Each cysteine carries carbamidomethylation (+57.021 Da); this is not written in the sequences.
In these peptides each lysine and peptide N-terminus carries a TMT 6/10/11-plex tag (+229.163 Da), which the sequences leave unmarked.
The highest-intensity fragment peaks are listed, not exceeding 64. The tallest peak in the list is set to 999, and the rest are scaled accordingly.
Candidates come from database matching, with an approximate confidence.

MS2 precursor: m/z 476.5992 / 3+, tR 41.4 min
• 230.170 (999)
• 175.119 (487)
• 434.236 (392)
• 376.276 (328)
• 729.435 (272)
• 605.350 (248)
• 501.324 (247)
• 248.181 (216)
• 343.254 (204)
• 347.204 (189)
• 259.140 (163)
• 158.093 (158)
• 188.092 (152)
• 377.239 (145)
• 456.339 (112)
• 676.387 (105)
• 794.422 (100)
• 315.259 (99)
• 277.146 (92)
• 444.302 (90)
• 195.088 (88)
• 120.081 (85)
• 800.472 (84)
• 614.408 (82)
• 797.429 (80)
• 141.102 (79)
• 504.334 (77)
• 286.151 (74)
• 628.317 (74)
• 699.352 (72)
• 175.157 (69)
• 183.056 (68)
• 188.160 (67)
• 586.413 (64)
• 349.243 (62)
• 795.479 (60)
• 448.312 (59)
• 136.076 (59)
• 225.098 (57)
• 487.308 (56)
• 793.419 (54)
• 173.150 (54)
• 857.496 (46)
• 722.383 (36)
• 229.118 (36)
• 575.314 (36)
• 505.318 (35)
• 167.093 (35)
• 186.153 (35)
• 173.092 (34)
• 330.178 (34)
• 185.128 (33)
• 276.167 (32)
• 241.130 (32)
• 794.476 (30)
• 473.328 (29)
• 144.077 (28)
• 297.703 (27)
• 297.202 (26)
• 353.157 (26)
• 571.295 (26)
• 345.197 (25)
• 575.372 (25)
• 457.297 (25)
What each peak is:
158.093: y1-NH3
167.093: internal-GH-CO
173.092: internal-AT
175.119: y1
195.088: internal-GH
225.098: internal-HS
229.118: internal-LD
230.170: tag ion
259.140: y2-NH3
276.167: y2
277.146: y5-H2O 2+
286.151: y5 2+
315.259: a1
330.178: y3-NH3
343.254: b1
347.204: y3
353.157: internal-AGHS
434.236: y4
444.302: b2
473.328: a3
501.324: b3
571.295: y5
586.413: a4
614.408: b4
628.317: y6
699.352: y7
729.435: b5
800.472: b6
857.496: b7
Peptide: LTGLDAGHSATR
Confidence: 0.99
Modified residues: only the fixed ones | Mass error: +1.8 ppm | Backbone bonds with an ion: 11 of 11 | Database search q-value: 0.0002 | Protein match: Sulfate anion transporter 1 (Slc26a1, P58735) | Organism: Mus musculus | Stretches of unproven order: none

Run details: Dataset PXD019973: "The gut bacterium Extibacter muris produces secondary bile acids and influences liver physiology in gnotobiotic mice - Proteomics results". The sample comes from Mus musculus. Sample details: material: liver. The digesting enzyme was trypsin. The instrument was Q Exactive HF.